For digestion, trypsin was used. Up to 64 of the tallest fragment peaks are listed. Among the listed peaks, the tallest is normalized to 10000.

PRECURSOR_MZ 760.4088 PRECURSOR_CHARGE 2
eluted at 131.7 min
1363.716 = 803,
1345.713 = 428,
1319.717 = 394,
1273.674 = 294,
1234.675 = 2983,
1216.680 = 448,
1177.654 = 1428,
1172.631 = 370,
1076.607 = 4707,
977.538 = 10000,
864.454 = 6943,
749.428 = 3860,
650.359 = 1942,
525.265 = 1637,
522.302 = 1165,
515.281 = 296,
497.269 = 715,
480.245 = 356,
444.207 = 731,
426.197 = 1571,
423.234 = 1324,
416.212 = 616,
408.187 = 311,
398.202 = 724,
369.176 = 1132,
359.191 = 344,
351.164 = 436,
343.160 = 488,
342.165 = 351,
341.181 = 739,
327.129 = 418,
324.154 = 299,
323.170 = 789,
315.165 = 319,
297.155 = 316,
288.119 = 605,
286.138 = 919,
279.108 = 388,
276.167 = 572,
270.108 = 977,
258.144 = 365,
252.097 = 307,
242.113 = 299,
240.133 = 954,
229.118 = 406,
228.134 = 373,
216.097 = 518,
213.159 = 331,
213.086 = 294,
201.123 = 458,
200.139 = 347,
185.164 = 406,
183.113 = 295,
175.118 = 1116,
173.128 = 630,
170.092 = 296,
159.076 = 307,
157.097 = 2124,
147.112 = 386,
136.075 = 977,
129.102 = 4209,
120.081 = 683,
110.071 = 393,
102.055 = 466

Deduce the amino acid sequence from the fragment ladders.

At charge 2+, a precursor m/z of 760.4088 gives a neutral mass of 1518.803 Da.

Here is the y series, read from the C-terminus and starting from water plus a proton (19.018):
y1 175.118: +156.100 = R
y2 276.167: +101.049 = T
y3 423.234: +147.067 = F
y4 522.302: +99.068 = V
y5 650.359: +128.057 = Q
y6 749.428: +99.069 = V
y7 864.454: +115.026 = D
y8 977.538: +113.084 = L/I
y9 1076.607: +99.069 = V
y10 1177.654: +101.047 = T
y11 1234.675: +57.021 = G
y12 1363.716: +129.041 = E
From: last y ion; to: whole peptide (MH+); difference: 156.09 = a gap that fits R, or G + V (order open)

b-ion ladder, read starting at the N-terminus, from a single proton (1.007):
b 157.097: +156.090 = a gap that fits R, or G + V (order open)
b 286.138: +129.041 = E
b 343.160: +57.022 = G
b 444.207: +101.047 = T

So far the sequence reads (156.090 Da)EGTVLDVQVFTR, with masses in place of the unread parts. L stands for leucine or isoleucine, which have the same mass.

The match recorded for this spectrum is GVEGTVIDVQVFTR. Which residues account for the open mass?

156.090 Da is GV, whose residues add up to 156.090.
Total: 1518.804 Da calculated, 1518.803 Da from the precursor.

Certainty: 99%
Marked peaks: {"y8": 977.538, "y7": 864.454, "y9": 1076.607, "a2": 129.102, "y6": 749.428, "y11": 1234.675, "b2": 157.097, "y5": 650.359, "b6-H2O": 525.265, "b5-H2O": 426.197, "y10": 1177.654, "y3": 423.234, "y4": 522.302, "y1": 175.118, "EGT-H2O internal": 270.108, "b3": 286.138, "y12": 1363.716, "b5": 444.207, "imm(F)": 120.081, "TV-CO internal": 173.128, "a5": 416.212, "EGT internal": 288.119, "y2": 276.167, "b4": 343.160, "imm(E)": 102.055, "TV internal": 201.123, "VI-CO internal": 185.164, "VE internal": 229.118, "VQ internal": 228.134, "a3": 258.144, "VQ-CO internal": 200.139, "VI internal": 213.159, "a4": 315.165, "GT internal": 159.076, "TV-H2O internal": 183.113}